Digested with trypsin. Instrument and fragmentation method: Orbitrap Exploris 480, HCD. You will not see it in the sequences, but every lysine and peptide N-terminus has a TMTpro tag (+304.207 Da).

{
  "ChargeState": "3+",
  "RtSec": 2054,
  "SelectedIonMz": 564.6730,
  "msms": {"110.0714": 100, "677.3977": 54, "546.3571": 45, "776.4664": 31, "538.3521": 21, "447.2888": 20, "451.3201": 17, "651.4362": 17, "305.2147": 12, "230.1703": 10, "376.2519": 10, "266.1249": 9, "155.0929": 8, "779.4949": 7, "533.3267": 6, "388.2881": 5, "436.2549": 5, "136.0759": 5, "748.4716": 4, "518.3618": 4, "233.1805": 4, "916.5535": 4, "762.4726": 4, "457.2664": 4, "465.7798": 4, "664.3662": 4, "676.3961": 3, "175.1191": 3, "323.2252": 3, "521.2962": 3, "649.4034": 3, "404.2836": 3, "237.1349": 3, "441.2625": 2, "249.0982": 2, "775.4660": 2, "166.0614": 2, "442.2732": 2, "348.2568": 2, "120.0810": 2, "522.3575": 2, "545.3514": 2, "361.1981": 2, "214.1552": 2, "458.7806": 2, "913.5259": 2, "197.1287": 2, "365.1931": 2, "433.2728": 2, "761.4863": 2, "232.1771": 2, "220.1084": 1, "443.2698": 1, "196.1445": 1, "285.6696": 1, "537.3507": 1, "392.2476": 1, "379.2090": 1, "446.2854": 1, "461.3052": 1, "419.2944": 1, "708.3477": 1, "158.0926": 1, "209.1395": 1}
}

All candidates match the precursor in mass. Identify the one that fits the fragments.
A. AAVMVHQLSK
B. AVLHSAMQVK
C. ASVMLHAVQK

Candidate A, AAVMVHQLSK.

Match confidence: 99%
Identified fragments:
451.3201: y1
538.3521: y2
651.4362: y3
779.4949: y4
916.5535: y5
458.7806: y5^2
376.2519: b1
447.2888: b2
546.3571: b3
677.3977: b4
776.4664: b5
913.5259: b6
457.2664: b6^2
521.2962: b7^2
761.4863: y4-18
762.4726: y4-17
348.2568: a1
419.2944: a2
518.3618: a3
649.4034: a4
748.4716: a5
209.1395: internal VH-28
237.1349: internal VH
266.1249: internal HQ
365.1931: internal VHQ
379.2090: internal HQL
110.0714: imm H
305.2147: tag ion